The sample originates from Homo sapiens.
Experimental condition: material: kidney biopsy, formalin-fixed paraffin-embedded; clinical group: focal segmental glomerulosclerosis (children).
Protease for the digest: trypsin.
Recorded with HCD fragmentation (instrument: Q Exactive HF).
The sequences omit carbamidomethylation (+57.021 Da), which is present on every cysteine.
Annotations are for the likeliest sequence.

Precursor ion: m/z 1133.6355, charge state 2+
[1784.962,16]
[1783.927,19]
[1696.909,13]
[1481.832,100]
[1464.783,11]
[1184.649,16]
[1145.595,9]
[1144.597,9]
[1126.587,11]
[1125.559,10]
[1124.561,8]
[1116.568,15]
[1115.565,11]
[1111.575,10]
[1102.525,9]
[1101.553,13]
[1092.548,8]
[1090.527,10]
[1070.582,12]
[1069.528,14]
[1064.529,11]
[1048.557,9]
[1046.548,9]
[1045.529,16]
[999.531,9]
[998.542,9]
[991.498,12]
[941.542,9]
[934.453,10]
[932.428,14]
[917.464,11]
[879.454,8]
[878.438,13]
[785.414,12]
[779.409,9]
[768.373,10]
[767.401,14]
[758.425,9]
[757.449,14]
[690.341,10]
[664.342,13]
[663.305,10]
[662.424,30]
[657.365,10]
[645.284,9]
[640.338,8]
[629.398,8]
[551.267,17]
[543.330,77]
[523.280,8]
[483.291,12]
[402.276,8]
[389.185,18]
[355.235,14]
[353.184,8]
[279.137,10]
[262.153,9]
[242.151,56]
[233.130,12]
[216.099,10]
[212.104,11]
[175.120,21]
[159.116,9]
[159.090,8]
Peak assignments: y14+ 1481.83 | b2+ 242.15 | y17+ 1783.93 | y11+ 1184.65 | y7+ 757.45 | b3+ 355.24 | b7-H2O+ 767.40 | y16+ 1696.91 | b7+ 785.41 | b4+ 483.29 | y14-NH3+ 1464.78 | b6+ 657.37 | y4+ 402.28 | b6-NH3+ 640.34 | y6+ 629.40
Interpretation: LQIQSSQPSLNEAIQNLAAIK
How sure: 0.99
Alternatives: none in contention
Calculated monoisotopic mass: 2265.2329 Da
Intensity explained: 34%
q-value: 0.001
Precursor neutral mass: 2265.256 Da
Residues the ladder does not order: L1-Q2, P8-L10, N11-I14, N16-L17, A18-K21